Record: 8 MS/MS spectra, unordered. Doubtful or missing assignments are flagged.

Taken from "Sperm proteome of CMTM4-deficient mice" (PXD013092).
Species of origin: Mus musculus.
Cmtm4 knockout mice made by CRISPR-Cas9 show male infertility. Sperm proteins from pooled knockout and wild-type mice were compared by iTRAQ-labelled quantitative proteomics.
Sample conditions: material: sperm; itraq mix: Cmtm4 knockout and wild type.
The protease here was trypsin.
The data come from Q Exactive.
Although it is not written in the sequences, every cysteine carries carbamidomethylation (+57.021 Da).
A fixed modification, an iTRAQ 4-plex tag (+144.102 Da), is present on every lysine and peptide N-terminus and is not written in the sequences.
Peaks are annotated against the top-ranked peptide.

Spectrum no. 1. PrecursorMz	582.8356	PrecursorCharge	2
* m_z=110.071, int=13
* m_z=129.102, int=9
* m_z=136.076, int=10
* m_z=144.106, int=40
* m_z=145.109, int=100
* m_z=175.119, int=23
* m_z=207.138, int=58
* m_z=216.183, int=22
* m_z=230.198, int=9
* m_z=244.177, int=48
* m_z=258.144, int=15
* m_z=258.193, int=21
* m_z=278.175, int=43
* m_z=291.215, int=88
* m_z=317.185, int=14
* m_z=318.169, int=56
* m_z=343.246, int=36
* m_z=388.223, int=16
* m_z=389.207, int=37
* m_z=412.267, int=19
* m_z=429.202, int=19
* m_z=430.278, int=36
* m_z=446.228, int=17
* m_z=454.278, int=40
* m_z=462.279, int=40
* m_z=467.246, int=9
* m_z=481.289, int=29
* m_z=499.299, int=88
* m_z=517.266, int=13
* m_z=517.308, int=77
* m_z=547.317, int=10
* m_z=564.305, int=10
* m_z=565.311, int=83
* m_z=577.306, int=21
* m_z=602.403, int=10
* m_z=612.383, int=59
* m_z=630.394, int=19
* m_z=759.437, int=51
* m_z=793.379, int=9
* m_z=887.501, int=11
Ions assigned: 291.215 y1 +K, 462.279 y3 +GN, 577.306 y4 +D, 793.379 y6 +TD, 258.193 b1 +L, 230.198 a1, 145.109 whole tag
Possible identities:
#1 LLTDDGNK via the M+1 peak | 0.25
#2 SVVSIEDK | 0.20
#3 anything else | 0.55

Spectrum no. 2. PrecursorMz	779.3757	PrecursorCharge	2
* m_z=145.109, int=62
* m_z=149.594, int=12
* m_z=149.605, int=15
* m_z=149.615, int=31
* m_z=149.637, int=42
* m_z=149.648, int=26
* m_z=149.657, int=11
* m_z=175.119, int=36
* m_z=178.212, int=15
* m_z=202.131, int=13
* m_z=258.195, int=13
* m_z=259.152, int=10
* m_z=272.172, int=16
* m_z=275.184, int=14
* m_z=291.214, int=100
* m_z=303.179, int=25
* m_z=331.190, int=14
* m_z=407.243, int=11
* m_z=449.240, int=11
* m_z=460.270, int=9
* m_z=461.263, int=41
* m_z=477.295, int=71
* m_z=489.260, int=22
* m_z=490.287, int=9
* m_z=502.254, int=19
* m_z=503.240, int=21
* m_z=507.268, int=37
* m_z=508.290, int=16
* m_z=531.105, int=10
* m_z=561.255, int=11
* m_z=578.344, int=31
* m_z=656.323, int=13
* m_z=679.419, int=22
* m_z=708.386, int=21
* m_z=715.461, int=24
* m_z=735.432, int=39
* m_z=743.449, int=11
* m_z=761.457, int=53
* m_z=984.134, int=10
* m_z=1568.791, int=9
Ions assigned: none
Possible identities: unassigned

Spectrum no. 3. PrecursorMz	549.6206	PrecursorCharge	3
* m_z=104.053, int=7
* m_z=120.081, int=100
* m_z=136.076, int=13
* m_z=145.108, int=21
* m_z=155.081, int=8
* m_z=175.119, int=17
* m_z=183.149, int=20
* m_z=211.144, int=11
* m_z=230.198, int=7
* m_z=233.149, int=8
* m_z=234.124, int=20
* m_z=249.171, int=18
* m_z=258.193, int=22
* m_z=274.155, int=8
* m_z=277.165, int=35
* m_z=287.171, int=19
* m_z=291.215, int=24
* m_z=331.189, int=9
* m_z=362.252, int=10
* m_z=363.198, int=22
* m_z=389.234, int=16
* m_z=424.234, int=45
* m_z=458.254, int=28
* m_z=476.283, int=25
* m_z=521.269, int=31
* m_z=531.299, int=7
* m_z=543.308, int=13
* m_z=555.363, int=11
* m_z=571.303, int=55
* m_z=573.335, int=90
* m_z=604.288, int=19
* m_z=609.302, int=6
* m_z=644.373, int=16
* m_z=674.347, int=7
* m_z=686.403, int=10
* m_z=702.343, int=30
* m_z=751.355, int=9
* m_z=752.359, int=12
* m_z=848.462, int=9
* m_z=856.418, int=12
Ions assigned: none
Possible identities: none found

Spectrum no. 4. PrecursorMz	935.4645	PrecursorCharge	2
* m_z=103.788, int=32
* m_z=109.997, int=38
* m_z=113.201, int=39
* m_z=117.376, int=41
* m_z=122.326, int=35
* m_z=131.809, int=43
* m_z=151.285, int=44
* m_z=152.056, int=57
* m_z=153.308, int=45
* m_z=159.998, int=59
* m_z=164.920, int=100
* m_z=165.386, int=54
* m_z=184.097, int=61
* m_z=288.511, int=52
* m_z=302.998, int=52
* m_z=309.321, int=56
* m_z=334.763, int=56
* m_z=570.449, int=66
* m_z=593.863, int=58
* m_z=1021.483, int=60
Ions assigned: none
Possible identities: unknown

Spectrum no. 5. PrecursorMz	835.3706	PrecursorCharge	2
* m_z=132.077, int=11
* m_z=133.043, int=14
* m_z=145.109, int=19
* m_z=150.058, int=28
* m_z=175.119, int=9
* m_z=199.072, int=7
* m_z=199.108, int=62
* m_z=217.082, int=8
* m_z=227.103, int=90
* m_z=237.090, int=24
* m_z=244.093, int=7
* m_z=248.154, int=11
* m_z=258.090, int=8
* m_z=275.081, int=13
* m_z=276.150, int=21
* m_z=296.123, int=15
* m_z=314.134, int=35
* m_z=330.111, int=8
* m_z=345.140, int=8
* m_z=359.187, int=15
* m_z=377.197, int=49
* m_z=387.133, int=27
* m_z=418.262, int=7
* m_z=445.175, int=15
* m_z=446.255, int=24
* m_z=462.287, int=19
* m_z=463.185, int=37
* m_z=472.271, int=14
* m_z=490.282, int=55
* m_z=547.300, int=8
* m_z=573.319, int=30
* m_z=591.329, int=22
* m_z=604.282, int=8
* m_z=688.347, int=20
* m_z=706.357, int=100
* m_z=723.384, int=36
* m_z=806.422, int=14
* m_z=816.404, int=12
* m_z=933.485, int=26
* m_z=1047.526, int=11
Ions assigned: none
Possible identities: no peptide assigned

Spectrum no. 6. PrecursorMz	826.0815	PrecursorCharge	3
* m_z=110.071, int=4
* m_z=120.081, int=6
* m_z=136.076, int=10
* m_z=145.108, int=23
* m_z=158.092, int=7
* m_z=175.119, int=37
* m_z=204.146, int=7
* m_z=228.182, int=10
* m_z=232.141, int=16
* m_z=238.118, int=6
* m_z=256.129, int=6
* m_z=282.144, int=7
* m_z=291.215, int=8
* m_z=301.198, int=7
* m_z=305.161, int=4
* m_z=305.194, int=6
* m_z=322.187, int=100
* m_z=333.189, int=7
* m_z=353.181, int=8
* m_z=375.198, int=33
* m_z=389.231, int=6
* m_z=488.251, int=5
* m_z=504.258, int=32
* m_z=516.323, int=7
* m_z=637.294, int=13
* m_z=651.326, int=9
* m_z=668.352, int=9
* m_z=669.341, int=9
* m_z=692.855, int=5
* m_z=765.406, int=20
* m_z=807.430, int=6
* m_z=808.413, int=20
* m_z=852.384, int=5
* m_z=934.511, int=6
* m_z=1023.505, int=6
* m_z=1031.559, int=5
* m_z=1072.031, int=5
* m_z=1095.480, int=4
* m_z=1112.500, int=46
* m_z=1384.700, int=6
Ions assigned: none
Possible identities: no confident match

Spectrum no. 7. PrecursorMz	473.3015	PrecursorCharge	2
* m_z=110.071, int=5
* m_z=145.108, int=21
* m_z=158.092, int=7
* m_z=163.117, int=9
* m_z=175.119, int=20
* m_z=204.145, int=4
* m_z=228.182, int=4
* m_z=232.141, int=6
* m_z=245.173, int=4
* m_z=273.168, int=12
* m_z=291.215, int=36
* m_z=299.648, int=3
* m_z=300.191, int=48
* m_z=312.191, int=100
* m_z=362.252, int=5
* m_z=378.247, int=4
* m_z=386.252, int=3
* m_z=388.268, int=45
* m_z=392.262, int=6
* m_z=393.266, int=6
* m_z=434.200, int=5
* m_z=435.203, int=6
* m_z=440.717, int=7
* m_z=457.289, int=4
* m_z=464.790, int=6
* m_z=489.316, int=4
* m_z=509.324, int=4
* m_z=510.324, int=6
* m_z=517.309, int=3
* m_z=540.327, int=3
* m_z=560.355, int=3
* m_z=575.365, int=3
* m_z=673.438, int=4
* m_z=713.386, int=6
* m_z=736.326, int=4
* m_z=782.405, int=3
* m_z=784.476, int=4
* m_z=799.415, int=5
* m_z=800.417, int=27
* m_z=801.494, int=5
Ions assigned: 291.215 y1 +K, 392.262 y2 +T, 489.316 y3 +P, 560.355 y4 +A, 386.252 b3 +AVA, 457.289 b4 +A, 464.790 p-NH3(2+), 145.108 whole tag
Possible identities:
#1 AVAAPTK | 0.45
#2 anything else | 0.55

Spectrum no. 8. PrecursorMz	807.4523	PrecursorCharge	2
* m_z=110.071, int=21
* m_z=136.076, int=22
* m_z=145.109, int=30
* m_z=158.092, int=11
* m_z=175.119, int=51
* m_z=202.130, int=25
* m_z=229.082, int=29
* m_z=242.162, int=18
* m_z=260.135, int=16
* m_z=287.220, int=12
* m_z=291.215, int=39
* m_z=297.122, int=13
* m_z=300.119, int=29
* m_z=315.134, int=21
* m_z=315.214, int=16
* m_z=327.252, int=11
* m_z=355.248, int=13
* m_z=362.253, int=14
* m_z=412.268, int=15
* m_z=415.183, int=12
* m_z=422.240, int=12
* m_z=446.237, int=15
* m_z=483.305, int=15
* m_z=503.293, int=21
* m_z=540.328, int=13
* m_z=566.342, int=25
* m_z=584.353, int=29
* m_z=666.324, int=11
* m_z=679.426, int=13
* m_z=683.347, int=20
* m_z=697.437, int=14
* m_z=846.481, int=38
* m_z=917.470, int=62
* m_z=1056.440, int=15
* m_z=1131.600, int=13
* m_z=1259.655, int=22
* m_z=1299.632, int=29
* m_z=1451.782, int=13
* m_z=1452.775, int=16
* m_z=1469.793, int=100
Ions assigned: 291.215 y1 +K, 917.470 y5, 1259.655 y8 +TQL, 355.248 b2 +IP, 584.353 b4 +TQ, 697.437 b5 +L, 566.342 b4-H2O, 679.426 b5-H2O, 327.252 a2, 136.076 imm. Y, 145.109 whole tag
Possible identities:
#1 IPTQLFYCRK | 0.25
#2 anything else | 0.75